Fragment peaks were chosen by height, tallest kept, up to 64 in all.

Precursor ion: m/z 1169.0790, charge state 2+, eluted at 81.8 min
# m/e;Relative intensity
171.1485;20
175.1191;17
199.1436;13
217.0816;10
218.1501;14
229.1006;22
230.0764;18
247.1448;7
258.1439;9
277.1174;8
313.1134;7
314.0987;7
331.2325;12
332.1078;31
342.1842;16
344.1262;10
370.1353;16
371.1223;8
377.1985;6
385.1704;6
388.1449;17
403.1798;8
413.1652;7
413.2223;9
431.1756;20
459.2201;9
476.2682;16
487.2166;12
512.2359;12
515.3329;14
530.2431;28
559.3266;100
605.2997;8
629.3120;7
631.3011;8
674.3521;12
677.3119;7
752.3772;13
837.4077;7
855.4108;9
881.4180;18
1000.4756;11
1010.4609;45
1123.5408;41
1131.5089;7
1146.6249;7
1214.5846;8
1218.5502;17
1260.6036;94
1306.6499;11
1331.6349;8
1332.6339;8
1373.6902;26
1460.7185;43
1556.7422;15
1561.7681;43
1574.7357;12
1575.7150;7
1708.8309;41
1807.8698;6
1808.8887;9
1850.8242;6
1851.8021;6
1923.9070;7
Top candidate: VVSEDVFTSIHIEEFEVMAR
Estimated confidence: 99%
Other possibilities: nothing close
Mods: none | Molecular formula: C104H161N25O34S | Calculated mass: 2336.1358 Da | Backbone bonds with an ion: 15 of 19 | Stretches of unproven order: S3-D5, M18-A19
Assigned peaks: 171.1485: a2+ | 175.1191: y1+ | 199.1436: b2+ | 217.0816: SE internal | 247.1448: VF internal | 277.1174: EF internal | 314.0987: SED-H2O internal | 332.1078: SED internal | 377.1985: y3+ | 431.1756: VSED internal | 476.2682: y4+ | 512.2359: b5-H2O+ | 530.2431: b5+ | 605.2997: y5+ | 629.3120: b6+ | 752.3772: y6+ | 881.4180: y7+ | 1010.4609: y8+ | 1123.5408: y9+ | 1260.6036: y10+ | 1373.6902: y11+ | 1460.7185: y12+ | 1561.7681: y13+ | 1708.8309: y14+

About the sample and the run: Sample species: Hyphomicrobium sp. MC8b. Differential label-free shotgun proteomics of the unsequenced dichloromethane-degrading bacterium Hyphomicrobium sp. MC8b grown with dichloromethane or methanol as sole carbon source (five biological replicates each in the study), searched against a pan-proteome database of 13 Hyphomicrobium genomes. The aim was to identify proteins needed for dichloromethane degradation, notably the DcmA dehalogenase. Experimental condition: strain: MC8b; material: cells; medium: mineral minimal medium; time: exponential phase; genome: PRJEB40967. Enzymatic digestion was performed using trypsin. Recorded on Q Exactive HF.